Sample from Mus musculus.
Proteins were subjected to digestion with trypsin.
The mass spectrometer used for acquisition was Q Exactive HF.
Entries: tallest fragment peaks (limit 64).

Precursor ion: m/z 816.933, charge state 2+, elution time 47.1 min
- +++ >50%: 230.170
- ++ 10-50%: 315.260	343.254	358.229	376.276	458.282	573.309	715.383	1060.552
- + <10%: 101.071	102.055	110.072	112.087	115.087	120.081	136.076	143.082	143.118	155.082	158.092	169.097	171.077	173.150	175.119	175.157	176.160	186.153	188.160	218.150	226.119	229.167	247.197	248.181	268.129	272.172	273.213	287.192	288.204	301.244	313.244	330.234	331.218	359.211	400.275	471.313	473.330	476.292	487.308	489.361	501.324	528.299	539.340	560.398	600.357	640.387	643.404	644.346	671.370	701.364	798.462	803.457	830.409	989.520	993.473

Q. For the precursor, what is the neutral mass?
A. 1631.851 Da, which is the difference m/z − 1.00728 multiplied by 2.

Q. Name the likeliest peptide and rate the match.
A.
1. [TMT6plex]-LDDAGEYTYK[TMT6plex] - firm

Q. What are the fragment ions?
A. 376.28: y1, 539.34: y2, 640.39: y3, 803.46: y4, 989.52: y6, 1060.55: y7, 343.25: b1, 458.28: b2, 573.31: b3, 644.35: b4, 701.36: b5, 830.41: b6, 993.47: b7, 315.26: a1, 102.06: E immonium, 136.08: Y immonium, 230.17: whole tag

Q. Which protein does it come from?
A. Titin (Ttn, A2ASS6), residues 2689 to 2698.

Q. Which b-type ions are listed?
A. b1, b2, b3, b4, b5, b6 and b7.

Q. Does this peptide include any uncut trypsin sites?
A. None were missed.